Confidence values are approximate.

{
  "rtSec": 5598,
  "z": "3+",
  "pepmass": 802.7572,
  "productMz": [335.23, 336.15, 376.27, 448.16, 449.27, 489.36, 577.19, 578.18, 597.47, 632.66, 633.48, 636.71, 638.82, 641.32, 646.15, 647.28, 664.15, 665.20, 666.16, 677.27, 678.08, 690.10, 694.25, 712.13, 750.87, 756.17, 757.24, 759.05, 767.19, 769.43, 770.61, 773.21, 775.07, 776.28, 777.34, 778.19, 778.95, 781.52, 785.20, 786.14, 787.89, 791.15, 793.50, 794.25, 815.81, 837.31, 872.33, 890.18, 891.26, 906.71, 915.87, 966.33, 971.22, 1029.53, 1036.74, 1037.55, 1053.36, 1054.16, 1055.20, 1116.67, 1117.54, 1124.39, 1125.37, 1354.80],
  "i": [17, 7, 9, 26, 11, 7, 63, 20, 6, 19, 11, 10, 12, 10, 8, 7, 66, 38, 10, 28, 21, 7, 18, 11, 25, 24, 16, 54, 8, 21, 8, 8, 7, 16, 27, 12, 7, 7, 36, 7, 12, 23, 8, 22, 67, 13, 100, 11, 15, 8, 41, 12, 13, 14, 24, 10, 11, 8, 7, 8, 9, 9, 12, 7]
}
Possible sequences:
1. (tmt)-SPDVQPISASAAYILSEIC(cam)R 99%
Mass error: +1.4 ppm | Bonds covered: 9 of 19 | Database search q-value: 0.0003 | Source protein: Ras GTPase-activating protein 2 (RASA2, Q15283) | Location: 336-355 | Species: Homo sapiens
Peak identities: y2 335.23; y3 448.16; y4 577.19; y4 isotope 578.18; b10-H2O++ 597.47; y5-H2O 646.15; y5 664.15; y5 isotope 665.20; y12++ or b12++ 677.27; b5 756.17; b13++ 759.05; y6 or y14++ 777.34; b14++ 815.81; b15++ 872.33; y16++ or y7 890.18; b16-H2O++ 906.71; b16++ 915.87; b7 966.33; b17-H2O++ 971.22; b18++ or y19-H2O++ 1036.74; y8 or b8 1053.36; b19++ 1116.67; y9 or b9 1124.39

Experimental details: Origin (species): Homo sapiens. Conditions of this sample: material: cells (streptavidin-enriched proximity-labeled proteins); genotype: doxycycline-inducible AT1R-APEX overexpression; extract: biotin-streptavidin enrichment; method: TMT multiplexed labeling, Orbitrap. Protease: trypsin. Peptides were fragmented with CID. The fragment scans are low resolution (about ±0.5 m/z).